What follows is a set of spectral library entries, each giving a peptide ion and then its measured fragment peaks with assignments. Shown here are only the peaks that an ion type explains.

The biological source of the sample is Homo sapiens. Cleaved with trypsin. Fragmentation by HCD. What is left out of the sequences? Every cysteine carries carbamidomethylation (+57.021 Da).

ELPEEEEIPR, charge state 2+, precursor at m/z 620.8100
-----
[175.120,5.1] [y1]
[199.109,16.7] [internal PE-CO]
[215.140,28.4] [a2]
[225.124,3.0] [b2-H2O]
[227.103,19.8] [internal PE]
[243.135,4.9] [b2]
[255.147,4.1] [y2-NH3]
[272.173,15.4] [y2]
[356.147,9.7] [internal PEE]
[370.126,1.0] [internal EEE-H2O]
[385.257,9.2] [y3]
[388.138,1.0] [internal EEE]
[485.189,4.7] [internal PEEE]
[490.740,6.5] [y8-H2O^2+]
[499.745,100.0] [y8^2+]
[514.301,11.1] [y4]
[614.231,4.2] [internal PEEEE]
[643.344,16.0] [y5]
[727.321,1.6] [b6]
[754.378,4.0] [y6-H2O]
[772.387,43.2] [y6]
[883.413,5.7] [y7-H2O]
[901.427,27.0] [y7]
[998.483,48.4] [y8]
-----
Assignment confidence: firm, 99%

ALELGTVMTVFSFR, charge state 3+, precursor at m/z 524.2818
-----
[120.081,53.7] [immonium F]
[157.133,68.7] [a2]
[158.092,7.5] [y1-NH3]
[171.112,9.4] [internal LG]
[173.128,21.7] [internal TV-CO]
[175.119,26.5] [y1]
[185.128,47.8] [b2]
[201.123,11.7] [internal TV]
[207.112,8.7] [internal FS-CO]
[215.139,19.2] [internal LE-CO]
[235.107,7.4] [internal FS]
[243.134,12.6] [internal LE]
[305.160,9.9] [y2-NH3]
[314.170,18.6] [b3]
[392.193,8.2] [y3-NH3]
[409.218,26.8] [y3]
[539.259,7.9] [y4-NH3]
[556.287,100.0] [y4]
[567.312,10.4] [b6-H2O]
[655.355,34.4] [y5]
[666.383,7.1] [b7-H2O]
[756.402,48.7] [y6]
[869.430,17.2] [y7-H2O]
[887.443,21.6] [y7]
[1126.571,6.4] [y10-H2O]
-----
Assignment confidence: firm, 99%

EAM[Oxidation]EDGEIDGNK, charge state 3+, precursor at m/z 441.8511
-----
[102.055,27.6] [a1]
[129.102,48.4] [y1-H2O]
[130.087,8.0] [y1-NH3]
[147.113,21.2] [y1]
[159.077,3.8] [internal GE-CO]
[173.056,3.4] [internal DG]
[173.091,2.7] [a2]
[187.071,9.1] [internal GE]
[201.124,3.8] [internal ID-CO]
[217.082,3.9] [internal ED-CO]
[229.118,3.1] [internal ID]
[245.077,2.8] [internal ED]
[261.156,7.9] [y2]
[273.648,8.0] [y5^2+]
[277.085,10.8] [internal M[Oxidation]E]
[302.098,6.3] [internal EDG]
[318.176,24.9] [y3]
[330.110,36.6] [b3-H2O]
[348.121,8.0] [b3]
[416.176,9.1] [y4-NH3]
[433.204,100.0] [y4]
[449.132,2.6] [internal M[Oxidation]EDG]
[459.152,9.6] [b4-H2O]
[546.289,29.7] [y5]
[649.210,2.9] [b6]
[675.334,2.6] [y6]
-----
Assignment confidence: firm, 99%